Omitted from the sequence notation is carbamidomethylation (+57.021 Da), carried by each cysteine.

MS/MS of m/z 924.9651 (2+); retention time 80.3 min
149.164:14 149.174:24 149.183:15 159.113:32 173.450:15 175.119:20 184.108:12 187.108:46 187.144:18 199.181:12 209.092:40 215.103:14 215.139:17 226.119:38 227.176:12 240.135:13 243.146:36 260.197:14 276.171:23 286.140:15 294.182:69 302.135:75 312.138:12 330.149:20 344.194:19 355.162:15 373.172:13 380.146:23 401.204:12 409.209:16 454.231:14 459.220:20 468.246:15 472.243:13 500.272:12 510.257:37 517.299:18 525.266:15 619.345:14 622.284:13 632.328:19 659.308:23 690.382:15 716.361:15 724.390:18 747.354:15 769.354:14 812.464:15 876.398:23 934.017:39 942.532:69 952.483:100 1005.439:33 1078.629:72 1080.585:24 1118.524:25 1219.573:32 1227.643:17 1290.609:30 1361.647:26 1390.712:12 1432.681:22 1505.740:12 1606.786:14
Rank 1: NKTDYFKPMTITDFK
Conf.: high
Modifications: none; Calculated monoisotopic mass: 1847.9128 Da; Share of listed intensity explained: 36%; Bonds covered: 10 of 14; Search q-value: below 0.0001; From protein: Transcriptional regulator, MarR family (HMPREF0397_0330, D5RAU5); Residues: 143-157; Species: Fusobacterium nucleatum; Residues the ladder does not order: N1-K2, P8-M9, T10-I11, F14-K15
Matched peaks:
952.483,y(8)
294.182,y(2)
226.119,b(2)-NH3
510.257,y(4)
243.146,b(2)
1080.585,y(9)
380.146,int. TDY
659.308,int. PMTITD
276.171,y(2)-H2O
459.220,b(4)
330.149,int. PMT
344.194,b(3)
724.390,y(6)
1227.643,y(10)
409.209,y(3)
1606.786,y(13)
769.354,b(6)
622.284,b(5)
312.138,int. PMT-H2O
1390.712,y(11)
1505.740,y(12)

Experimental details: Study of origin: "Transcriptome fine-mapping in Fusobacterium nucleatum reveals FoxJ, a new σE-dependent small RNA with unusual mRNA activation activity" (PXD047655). In terms of species, the sample is from Fusobacterium nucleatum subsp. nucleatum ATCC 23726. The sample: strain: ATCC 23726; material: cells; genome: NZ_CP028109.1. Digestion: trypsin. Run on Orbitrap Fusion, fragmented with HCD.